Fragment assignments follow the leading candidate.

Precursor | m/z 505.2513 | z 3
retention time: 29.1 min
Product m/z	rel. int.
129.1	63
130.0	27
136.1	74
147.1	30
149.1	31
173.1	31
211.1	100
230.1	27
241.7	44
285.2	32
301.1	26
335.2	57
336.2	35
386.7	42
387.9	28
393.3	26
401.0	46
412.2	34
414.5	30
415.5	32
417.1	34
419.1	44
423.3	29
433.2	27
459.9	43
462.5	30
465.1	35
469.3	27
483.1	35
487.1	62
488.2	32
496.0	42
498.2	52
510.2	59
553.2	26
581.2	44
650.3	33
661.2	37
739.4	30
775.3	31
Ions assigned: 129.1 [b1] | 136.1 [immonium Y] | 147.1 [y1] | 230.1 [y2-H2O] | 285.2 [b2] | 335.2 [y3] | 498.2 [y4] | 510.2 [b4] | 553.2 [a5] | 661.2 [y5] | 739.4 [b7] | 775.3 [y6]
Likeliest peptide: (cam)-ARPQASANYYSTK 0.35
Observed mass: 1512.732 Da

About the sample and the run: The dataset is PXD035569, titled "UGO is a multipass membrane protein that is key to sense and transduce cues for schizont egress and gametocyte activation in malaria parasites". Sample origin: Plasmodium berghei ANKA. Sample details: strain: ANKA; material: purified gametocytes; extract: co-immunoprecipitation, on-bead trypsin digest. Proteins were digested with trypsin. The instrument in this experiment was Orbitrap Fusion Lumos. Fragments were measured at unit resolution, so match them within 0.5 m/z.